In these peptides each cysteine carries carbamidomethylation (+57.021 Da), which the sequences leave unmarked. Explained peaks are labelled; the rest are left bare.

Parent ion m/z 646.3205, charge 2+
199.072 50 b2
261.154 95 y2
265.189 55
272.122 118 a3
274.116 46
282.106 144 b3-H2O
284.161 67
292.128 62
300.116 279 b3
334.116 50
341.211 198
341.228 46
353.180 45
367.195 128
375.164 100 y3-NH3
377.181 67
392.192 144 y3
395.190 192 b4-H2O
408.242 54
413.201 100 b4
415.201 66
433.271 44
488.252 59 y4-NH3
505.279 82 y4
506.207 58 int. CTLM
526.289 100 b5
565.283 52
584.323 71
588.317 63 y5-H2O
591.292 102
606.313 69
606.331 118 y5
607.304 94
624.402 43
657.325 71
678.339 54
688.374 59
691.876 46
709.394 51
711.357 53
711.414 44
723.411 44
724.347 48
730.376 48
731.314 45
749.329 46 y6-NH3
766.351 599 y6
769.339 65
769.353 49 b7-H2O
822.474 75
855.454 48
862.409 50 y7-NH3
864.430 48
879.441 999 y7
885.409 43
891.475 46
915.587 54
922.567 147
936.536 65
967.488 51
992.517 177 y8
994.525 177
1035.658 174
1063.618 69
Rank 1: (+26)-DGTILCTLMNK (85%)
Theoretical neutral mass: 1290.6312 Da
Error: -3.7 ppm
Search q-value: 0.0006
Protein match: Calponin-2 (CNN2, Q99439)
Organism: Homo sapiens
Observed mass: 1290.626 Da
Residues the ladder does not order: D1-G2, N10-K11

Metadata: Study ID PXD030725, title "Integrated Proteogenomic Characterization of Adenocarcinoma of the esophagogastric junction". The material is from Homo sapiens. Sample details: material: esophagogastric junction tissue. Digestion protease: trypsin. Tandem mass spectra were obtained on autoflex.